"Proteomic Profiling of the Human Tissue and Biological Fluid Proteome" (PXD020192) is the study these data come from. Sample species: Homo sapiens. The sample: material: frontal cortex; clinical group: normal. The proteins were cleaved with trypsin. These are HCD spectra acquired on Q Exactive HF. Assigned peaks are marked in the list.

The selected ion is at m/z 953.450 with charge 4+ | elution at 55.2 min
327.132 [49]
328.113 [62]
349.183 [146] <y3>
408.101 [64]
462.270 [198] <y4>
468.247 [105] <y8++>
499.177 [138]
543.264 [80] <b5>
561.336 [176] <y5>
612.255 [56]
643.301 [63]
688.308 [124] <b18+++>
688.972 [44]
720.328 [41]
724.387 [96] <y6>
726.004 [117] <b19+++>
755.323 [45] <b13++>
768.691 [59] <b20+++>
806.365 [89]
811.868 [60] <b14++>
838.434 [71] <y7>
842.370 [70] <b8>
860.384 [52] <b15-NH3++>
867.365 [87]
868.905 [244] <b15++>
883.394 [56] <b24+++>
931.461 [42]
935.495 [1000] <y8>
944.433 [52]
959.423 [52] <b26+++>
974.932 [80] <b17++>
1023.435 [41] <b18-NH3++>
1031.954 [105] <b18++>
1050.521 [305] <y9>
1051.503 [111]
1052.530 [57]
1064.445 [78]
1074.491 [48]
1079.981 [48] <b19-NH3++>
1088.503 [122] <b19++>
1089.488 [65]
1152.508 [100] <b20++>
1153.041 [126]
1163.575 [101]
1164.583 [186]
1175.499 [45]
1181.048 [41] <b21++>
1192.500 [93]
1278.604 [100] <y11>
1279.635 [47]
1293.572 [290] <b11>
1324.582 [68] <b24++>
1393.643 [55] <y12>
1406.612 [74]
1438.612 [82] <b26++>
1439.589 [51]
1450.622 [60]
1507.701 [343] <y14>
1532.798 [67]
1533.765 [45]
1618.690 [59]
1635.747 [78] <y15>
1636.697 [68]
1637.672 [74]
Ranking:
#1 HGGYKPSDEH[+57.0215]KTDLNPDNLQGGDDLDPNYVLSSR (possible, 40%)
#2 HGGYKPSDEHK[+57.0215]TDLNPDNLQGGDDLDPNYVLSSR (unlikely, 15%)
#3 HGGYKPSDE[+57.0215]HKTDLNPDNLQGGDDLDPNYVLSSR (unlikely, 5%)
#4 HGGYKPSDEHKTD[+57.0215]LNPDNLQGGDDLDPNYVLSSR (unlikely, 5%)
These differ only in where the modification sits.
Neutral mass: 3809.771 Da